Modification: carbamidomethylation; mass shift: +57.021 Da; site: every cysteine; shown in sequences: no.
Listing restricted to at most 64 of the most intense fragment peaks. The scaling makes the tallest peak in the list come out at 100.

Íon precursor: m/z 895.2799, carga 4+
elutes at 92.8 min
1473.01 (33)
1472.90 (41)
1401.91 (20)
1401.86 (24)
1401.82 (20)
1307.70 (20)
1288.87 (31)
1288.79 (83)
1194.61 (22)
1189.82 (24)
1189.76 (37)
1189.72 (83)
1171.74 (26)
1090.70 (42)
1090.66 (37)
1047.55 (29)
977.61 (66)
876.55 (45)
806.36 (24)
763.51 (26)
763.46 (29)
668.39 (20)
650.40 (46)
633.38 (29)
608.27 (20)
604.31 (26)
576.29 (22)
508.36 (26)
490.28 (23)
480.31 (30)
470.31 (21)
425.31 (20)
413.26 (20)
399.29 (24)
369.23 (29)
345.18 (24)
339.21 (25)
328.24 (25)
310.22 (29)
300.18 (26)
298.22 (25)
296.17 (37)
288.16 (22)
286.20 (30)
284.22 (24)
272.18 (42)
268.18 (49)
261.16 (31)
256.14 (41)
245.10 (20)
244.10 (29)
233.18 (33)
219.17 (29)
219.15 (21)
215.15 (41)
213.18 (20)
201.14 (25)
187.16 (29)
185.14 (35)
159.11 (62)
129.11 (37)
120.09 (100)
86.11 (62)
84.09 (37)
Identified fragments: 650.40 y5, 763.46 y6, 876.55 y7, 977.61 y8, 1090.70 y9, 1189.76 y10, 1288.87 y11, 1401.91 y12, 806.36 b7, 1047.55 b9, 1194.61 b10, 1307.70 b11, 470.31 y4-NH3, 633.38 y5-NH3, 480.31 y8-H2O²⁺, 1171.74 y10-H2O, 219.15 a2, 425.31 internal LVVL, 129.11 imm(R)
ID: VFNENTTKLFLWILTATIALVVLTLIYAKLR
Confidence: 90%
Modified residues: none | Explained intensity: 28% | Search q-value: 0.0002 | Precursor neutral mass: 3577.090 Da | Order not shown by the fragments: V1-T7, K8-L9, W12-A19, Y27-R31

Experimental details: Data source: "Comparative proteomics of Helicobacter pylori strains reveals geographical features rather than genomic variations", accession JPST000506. Conditions of this sample: organism: Helicobacter pylori. The sample was digested using trypsin.